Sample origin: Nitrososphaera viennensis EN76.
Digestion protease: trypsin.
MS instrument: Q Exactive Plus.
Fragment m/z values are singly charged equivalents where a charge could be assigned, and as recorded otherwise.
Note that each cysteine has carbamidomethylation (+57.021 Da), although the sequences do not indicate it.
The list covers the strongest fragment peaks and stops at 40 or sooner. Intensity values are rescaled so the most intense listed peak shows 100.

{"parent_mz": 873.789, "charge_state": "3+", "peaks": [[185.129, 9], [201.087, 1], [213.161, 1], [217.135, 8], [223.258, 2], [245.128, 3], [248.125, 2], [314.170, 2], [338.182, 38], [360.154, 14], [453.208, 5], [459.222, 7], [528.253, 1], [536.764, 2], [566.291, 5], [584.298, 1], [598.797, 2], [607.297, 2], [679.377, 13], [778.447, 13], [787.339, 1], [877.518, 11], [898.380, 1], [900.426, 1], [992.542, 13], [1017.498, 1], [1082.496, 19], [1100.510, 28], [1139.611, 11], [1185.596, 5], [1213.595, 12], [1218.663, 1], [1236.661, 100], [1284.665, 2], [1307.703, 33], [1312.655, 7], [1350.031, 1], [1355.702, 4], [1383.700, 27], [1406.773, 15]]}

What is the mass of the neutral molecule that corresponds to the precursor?
Taking the proton mass 1.00728 off the m/z and then multiplying by 3 gives 2618.345 Da.

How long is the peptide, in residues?
Residue count: 24.

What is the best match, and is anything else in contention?
LAESGGRNNNSIVAPFDVVLLDYR - near certain

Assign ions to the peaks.
y10	1236.66
y2	338.18
y11	1307.70
b11	1100.51
b14	1383.70
b11-H2O	1082.50
y12	1406.77
int. PFD	360.15
y5	679.38
y6	778.45
y8	992.54
b12	1213.60
y7	877.52
y9	1139.61
b2	185.13
int. PF-CO	217.14
b13	1312.66
int. PFDV	459.22
a12	1185.60
y4	566.29
y3	453.21
a14	1355.70
int. PF	245.13
a13	1284.67
b3	314.17
b12 2+	607.30
int. AE	201.09
y10-H2O	1218.66
int. IV	213.16